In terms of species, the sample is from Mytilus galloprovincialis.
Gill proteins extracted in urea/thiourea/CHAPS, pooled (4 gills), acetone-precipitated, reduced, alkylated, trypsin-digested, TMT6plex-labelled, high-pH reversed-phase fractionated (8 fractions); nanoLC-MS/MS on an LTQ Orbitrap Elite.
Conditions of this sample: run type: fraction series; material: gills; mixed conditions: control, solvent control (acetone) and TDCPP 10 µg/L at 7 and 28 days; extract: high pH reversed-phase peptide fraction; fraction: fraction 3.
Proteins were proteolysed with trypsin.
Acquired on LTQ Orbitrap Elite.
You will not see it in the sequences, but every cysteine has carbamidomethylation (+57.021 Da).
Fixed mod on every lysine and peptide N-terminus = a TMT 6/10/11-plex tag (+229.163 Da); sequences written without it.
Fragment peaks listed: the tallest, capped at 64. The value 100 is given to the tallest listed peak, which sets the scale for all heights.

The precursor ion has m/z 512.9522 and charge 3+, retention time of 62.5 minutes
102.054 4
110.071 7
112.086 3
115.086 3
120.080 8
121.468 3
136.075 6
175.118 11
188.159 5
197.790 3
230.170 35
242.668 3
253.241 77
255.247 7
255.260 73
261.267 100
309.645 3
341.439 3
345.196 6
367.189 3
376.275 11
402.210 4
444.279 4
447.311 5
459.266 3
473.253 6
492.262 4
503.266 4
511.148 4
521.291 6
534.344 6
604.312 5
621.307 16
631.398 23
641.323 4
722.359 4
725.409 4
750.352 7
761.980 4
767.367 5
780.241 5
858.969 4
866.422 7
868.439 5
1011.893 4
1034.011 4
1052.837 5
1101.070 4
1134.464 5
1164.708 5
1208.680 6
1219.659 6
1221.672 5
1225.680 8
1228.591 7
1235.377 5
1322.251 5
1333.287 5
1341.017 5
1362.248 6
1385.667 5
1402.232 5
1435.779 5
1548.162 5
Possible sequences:
#1 DFEERPSAK: high
PTMs: only the fixed ones; Calculated mass: 1535.8350 Da; Precursor mass error: -0.1 ppm; Share of listed intensity explained: 21%; Backbone bonds with an ion: 8 of 8; Source protein: Myosin III (MGAL_10B027943, A0A8B6E3F7); Location: 295-303; Observed mass: 1535.835 Da; Order taken from the database: none
Fragment annotation: cleaved tag (230.170); y4 (631.398); b3 (621.307); y1 (376.275); F immonium (120.080); b4 (750.352); b1 (345.196); y3 (534.344); y2 (447.311); a4 (722.359); b2 (492.262); E immonium (102.054); R-17 immonium (112.086)